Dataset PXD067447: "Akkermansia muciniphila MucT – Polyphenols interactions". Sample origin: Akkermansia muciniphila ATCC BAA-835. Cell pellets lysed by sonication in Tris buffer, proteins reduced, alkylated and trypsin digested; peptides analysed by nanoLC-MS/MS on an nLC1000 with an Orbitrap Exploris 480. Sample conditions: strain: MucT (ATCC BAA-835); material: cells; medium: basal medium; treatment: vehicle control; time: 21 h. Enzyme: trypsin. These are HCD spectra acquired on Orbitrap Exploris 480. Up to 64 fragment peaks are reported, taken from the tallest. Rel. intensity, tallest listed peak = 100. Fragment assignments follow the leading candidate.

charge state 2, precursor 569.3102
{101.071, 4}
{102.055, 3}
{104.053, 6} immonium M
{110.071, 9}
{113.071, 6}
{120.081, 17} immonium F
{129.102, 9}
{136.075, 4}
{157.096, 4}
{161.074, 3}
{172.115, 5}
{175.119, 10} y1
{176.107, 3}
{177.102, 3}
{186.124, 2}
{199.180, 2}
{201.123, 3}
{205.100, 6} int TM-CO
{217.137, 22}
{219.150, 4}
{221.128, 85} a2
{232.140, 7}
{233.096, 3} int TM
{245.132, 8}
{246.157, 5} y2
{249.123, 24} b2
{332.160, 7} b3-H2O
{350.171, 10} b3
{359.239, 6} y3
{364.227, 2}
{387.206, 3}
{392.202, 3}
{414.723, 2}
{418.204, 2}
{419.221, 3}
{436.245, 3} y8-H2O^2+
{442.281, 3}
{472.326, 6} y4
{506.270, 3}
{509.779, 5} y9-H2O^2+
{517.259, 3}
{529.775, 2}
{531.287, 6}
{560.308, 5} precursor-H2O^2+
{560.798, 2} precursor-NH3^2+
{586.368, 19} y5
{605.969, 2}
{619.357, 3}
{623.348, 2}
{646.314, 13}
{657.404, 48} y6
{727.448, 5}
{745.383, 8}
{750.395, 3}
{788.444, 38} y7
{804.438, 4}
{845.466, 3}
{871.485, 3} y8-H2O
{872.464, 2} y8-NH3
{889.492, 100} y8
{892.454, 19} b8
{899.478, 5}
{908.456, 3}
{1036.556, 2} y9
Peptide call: TFTMANLIAR (firm)
Modified residues: none; Chemical formula: C50H84N14O14S; Intensity explained: 70%; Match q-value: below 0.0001; Source protein: UvrABC system protein B (uvrB, B2ULI9); Protein's organism: Akkermansia muciniphila; Precursor neutral mass: 1136.606 Da
Another precursor seems to contribute: MIFVDLADGR, 2+, precursor 568.79. Ions: y2 232.140, b2 245.132, b3 392.202, y4 418.204, y5 531.287, y6 646.314, y7 745.383